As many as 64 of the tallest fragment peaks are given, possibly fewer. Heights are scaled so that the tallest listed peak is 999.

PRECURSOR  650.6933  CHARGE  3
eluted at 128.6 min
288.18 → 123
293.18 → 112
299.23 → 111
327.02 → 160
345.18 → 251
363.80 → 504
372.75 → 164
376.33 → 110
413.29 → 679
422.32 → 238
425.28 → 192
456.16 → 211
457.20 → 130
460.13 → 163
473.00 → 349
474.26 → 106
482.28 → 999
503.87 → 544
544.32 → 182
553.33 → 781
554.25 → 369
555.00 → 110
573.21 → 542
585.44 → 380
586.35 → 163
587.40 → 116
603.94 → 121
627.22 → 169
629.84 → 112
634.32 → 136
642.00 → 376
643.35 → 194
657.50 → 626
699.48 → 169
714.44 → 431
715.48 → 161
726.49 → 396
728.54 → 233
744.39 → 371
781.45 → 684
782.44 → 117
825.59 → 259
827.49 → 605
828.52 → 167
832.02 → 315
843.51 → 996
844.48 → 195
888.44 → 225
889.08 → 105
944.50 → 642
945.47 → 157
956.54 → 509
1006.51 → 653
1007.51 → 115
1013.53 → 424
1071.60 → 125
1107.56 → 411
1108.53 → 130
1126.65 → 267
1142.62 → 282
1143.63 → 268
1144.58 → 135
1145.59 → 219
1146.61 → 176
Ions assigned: y2 at 288.18 | y3 at 425.28 | y4 at 482.28 | y5 at 553.33 | y7 at 781.45 | y8 at 944.50 | y8++ at 473.00 | y9 at 1107.56 | y10++ at 603.94 | b4 at 544.32 | b5 at 643.35 | b6 at 744.39 | b7 at 843.51 | b8 at 1006.51 | b8++ at 503.87 | b9++ at 585.44 | b11++ at 699.48 | b14++ at 832.02 | b15++ at 888.44 | y15++ or b7-H2O at 825.59 | y7 13C at 782.44 | b7 13C at 844.48 | y8 13C at 945.47 | b8 13C at 1007.51 | y9 13C at 1108.53
Match: [+229.1629]-AVGSVTVYYEVAGHLR, confident
Chemical formula: C86[13C]4H141N22[15N]O25; Share of listed intensity explained: 48%; Backbone bonds with an ion: 11 of 15; From protein: Nuclear pore membrane glycoprotein 210 (NUP210, Q8TEM1); Position in protein: 1529-1544; Taxon: Homo sapiens; Measured neutral mass: 1949.058 Da

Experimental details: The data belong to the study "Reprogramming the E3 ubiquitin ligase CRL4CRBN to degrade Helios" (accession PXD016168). Taxonomy: Homo sapiens. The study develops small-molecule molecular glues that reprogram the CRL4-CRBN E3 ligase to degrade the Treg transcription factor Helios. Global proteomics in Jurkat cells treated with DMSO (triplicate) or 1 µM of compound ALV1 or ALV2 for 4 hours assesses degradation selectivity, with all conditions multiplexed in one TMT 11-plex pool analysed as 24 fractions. The sample: run type: fraction series; strain: Jurkat; material: cells; health: T-cell acute lymphoblastic leukemia cell line; time: 4 hours; tmt channels: vehicle (DMSO) x3, ALV1 1 µM, ALV2 1 µM; fraction: 2. Proteolytic enzyme: trypsin. Mass spectrometer: Orbitrap Fusion Lumos. Fragmentation method: CID. The fragment scans are low resolution (about ±0.5 m/z).